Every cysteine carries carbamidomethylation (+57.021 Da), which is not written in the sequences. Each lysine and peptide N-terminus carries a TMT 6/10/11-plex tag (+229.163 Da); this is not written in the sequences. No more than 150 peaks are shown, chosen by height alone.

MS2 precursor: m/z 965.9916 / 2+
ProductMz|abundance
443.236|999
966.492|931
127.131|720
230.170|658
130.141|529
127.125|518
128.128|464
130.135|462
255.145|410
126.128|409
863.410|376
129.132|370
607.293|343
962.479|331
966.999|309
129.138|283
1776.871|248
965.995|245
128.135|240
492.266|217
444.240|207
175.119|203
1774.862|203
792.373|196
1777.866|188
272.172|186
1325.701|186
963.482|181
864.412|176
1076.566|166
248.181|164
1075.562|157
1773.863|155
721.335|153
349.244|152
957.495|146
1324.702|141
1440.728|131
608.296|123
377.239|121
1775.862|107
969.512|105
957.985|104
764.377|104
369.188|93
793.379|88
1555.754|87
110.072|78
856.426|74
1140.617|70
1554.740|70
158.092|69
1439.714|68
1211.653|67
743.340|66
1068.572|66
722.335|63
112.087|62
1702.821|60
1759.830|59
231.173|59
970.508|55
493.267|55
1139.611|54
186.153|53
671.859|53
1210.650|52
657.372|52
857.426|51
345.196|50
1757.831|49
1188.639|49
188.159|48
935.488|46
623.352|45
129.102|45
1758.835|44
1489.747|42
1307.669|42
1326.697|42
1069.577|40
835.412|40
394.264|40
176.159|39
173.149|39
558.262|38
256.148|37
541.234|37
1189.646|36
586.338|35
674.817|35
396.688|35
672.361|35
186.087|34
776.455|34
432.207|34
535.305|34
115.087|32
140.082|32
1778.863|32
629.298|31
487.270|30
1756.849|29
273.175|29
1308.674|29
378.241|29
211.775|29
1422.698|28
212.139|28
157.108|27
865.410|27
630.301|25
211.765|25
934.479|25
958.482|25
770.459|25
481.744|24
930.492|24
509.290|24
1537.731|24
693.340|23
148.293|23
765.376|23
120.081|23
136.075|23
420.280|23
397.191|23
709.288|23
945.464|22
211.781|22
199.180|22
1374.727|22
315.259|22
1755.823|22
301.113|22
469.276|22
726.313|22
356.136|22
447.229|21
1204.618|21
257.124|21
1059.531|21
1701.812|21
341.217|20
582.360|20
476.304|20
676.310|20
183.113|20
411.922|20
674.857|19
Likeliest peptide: FDDNAAVIINADGNPR (prob. 99%)
Mods: only the fixed ones; Chemical formula: C80[13C]4H132N23[15N]O28; Monoisotopic mass: 1929.9747 Da; Precursor mass error: -3.2 ppm; Intensity explained: 73%; Bonds covered: 14 of 15; Taxon: Synechococcus elongatus; Observed mass: 1929.969 Da; Stretches of unproven order: G13-N14
Marked peaks: R-NH3 immonium (112.09) | F immonium (120.08) | tag reporter (126.13) | tag reporter (127.13) | tag reporter (127.13) | tag reporter (128.13) | tag reporter (128.14) | tag reporter (129.13) | tag reporter (129.14) | tag reporter (130.14) | tag reporter (130.14) | y1-H2O (157.11) | y1-NH3 (158.09) | y1 (175.12) | int(NA) (186.09) | cleaved tag (230.17) | cleaved tag iso1 (231.17) | y2-NH3 (255.15) | y2-NH3 iso1 (256.15) | int(NAA) (257.12) | y2 (272.17) | y2 iso1 (273.18) | int(DNA) (301.11) | int(IIN) (341.22) | a1 (349.24) | y3-NH3 (369.19) | b1 (377.24) | b1 iso1 (378.24) | y4 (443.24) | y4 iso1 (444.24) | b2 (492.27) | b2 iso1 (493.27) | y5-NH3 (541.23) | y5 (558.26) | b3 (607.29) | b3 iso1 (608.30) | y6 (629.30) | y6 iso1 (630.30) | a4 (693.34) | b4 (721.34) | b4 iso1 (722.34) | y7-NH3 (726.31) | y7 (743.34) | a5 (764.38) | a5 iso1 (765.38) | b5 (792.37) | b5 iso1 (793.38) | a6 (835.41) | y8 (856.43) | y8 iso1 (857.43) | b6 (863.41) | b6 iso1 (864.41) | b6 iso2 (865.41) | a7 (934.48) | b7 (962.48) | b7 iso1 (963.48) | parent^2 (966.00) | y9 (969.51) | y9 iso1 (970.51) | y10 (1068.57) | y10 iso1 (1069.58) | b8 (1075.56) | b8 iso1 (1076.57) | y11 (1139.61) | y11 iso1 (1140.62) | b9 (1188.64) | b9 iso1 (1189.65) | y12 (1210.65) | y12 iso1 (1211.65) | y13-NH3 (1307.67) | y13-NH3 iso1 (1308.67) | y13 (1324.70) | y13 iso1 (1325.70) | y13 iso2 (1326.70) | y14-NH3 (1422.70) | y14 (1439.71) | y15-NH3 (1537.73) | y15 (1554.74) | y15 iso1 (1555.75)

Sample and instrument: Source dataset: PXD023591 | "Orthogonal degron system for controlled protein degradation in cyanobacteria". Origin (species): Synechococcus elongatus PCC 7942 = FACHB-805. Acetone precipitation, TFE-assisted reduction/alkylation, trypsin/LysC digestion, C18 StageTip cleanup, TMT labelling and pooling; nanoLC C18 125-min gradient on Q Exactive HF-X, top-15 HCD DDA. Experimental condition: strain: PCC 7942; method: TMT labelling, nanoLC-MS/MS Q Exactive HF-X, HCD DDA; mixed conditions: uninduced, 2 h induced, 4 h induced degron system (3 replicates each). The enzyme used for digestion was trypsin.